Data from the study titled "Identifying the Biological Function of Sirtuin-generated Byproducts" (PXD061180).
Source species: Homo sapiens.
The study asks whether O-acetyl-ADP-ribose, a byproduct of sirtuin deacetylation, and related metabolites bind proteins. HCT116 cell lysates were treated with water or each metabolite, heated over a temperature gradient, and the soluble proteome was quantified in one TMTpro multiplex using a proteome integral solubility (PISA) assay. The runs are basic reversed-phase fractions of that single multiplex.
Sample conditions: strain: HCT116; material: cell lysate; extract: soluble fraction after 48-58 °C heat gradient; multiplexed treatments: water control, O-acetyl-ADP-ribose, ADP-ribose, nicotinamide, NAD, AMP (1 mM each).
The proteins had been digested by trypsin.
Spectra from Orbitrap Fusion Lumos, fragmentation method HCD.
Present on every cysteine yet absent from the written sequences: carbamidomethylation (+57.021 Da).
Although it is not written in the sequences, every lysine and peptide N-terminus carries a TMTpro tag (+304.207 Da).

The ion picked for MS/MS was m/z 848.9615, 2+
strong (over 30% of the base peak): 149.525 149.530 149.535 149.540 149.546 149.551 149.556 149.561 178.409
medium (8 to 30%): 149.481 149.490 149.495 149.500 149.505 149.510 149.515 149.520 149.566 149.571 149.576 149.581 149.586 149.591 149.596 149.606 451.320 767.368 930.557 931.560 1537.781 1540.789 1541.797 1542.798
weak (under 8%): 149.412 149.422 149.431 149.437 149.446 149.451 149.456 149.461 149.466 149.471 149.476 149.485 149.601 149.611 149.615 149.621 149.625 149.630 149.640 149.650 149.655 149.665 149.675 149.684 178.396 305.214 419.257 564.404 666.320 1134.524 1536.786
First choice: NCSTPGPDIK
Probability: 0.90
Mods: only the fixed ones; Monoisotopic mass: 1695.9111 Da; Bonds covered: 5 of 9; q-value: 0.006; Protein: Poly(ADP-ribose) glycohydrolase (PARG, Q86W56); Position in protein: 942-951; Organism: Homo sapiens; Measured neutral mass: 1695.908 Da; Order not fixed by the main ion series: C2-S3, P5-D8
What each peak is: whole tag (305.214), b1 (419.257), y1 (451.320), y2 (564.404), b3 (666.320), b4 (767.368), y6 (930.557)